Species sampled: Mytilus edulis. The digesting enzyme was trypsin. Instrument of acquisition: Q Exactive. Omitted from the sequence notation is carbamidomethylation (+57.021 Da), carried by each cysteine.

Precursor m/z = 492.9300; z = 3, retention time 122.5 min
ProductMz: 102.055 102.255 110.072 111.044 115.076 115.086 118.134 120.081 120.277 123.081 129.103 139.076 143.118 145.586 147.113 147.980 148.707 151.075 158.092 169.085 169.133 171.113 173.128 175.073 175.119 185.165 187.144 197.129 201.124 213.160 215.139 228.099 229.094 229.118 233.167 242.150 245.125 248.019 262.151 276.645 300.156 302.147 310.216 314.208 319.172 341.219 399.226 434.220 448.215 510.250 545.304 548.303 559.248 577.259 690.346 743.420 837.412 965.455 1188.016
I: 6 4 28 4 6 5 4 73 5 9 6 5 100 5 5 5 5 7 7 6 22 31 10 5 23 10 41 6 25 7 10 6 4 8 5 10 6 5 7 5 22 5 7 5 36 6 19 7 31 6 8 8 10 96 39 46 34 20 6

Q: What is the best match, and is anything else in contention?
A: GIEVIQFIEEGSR
Conf.: 0.99
Other possibilities: none close

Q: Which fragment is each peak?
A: {"175.119": "y1", "262.151": "y2", "319.172": "y3", "448.215": "y4", "577.259": "y5", "690.346": "y6", "837.412": "y7", "171.113": "b2", "300.156": "b3", "399.226": "b4", "158.092": "y1-NH3", "245.125": "y2-NH3", "302.147": "y3-NH3", "559.248": "y5-H2O", "143.118": "a2", "185.165": "int(VI-CO)", "201.124": "int(EV-CO)", "213.160": "int(VI)", "229.118": "int(EV)", "242.150": "int(IQ)", "341.219": "int(VIQ)", "102.055": "imm. E", "120.081": "imm. F"}

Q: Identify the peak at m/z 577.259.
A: m/z 577.259 is y5: the last 5 residues (EEGSR), charge 1+.

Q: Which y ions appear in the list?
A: y1, y2, y3, y4, y5, y6 and y7.

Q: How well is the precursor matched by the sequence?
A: theoretical_mz=492.9279; error=+4.2 ppm.